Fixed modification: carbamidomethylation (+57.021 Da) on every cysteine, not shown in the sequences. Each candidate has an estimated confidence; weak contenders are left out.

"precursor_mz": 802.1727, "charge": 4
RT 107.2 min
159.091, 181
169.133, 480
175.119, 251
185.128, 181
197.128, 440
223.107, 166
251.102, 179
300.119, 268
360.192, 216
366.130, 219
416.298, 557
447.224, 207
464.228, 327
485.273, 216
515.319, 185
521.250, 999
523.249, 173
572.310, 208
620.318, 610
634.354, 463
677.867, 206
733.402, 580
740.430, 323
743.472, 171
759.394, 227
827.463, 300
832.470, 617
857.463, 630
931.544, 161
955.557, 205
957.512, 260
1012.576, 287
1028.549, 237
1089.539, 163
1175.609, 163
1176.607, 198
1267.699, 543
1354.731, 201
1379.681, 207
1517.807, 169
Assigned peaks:
416.30 → y_3 +IRK
743.47 → y_6 +VID
955.56 → y_8 +PD
1012.58 → y_9 +G
1267.70 → y_12 +PSA
634.35 → y_12++
1354.73 → y_13 +S
677.87 → y_13++
1517.81 → y_14 +Y
759.39 → y_14++
857.46 → y_16++ +PV
515.32 → b_5
1379.68 → b_13
360.19 → internal PVY
366.13 → internal SYD
447.22 → internal PVYS
Call: KTATLSLNGQSYDLPVYSPSAGPDVIDIRK
Est. probability: 0.90
Mods: none; Theoretical neutral mass: 3204.6667 Da; Precursor mass error: -1.5 ppm; Cleavages seen: 10 of 29; Protein match: Citrate synthase (gltA, Q5LRH1); Measured neutral mass: 3204.662 Da; Order not fixed by the main ion series: K1-L5, S6-D13, P15-V16, P19-A21, P23-D24, V25-D27, I28-K30
Another precursor seems to contribute: AALKDAGISPSDVDEVVLVGGMTR, charge 3, m/z 800.75; its peaks: y_1 175.12, y_4 464.23, y_5 521.25, y_6 620.32, y_7 733.40, b_8 740.43, b_9 827.46, y_8 832.47, y_9 931.54, y_11 1175.61

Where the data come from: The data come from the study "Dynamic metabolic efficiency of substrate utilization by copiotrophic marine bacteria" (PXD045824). The study's record names Alteromonas macleodii and Ruegeria pomeroyi DSS-3. Recorded for this sample: strain: DSS-3; material: cells; medium: acetate. Digested with trypsin. Data acquired on Orbitrap Fusion.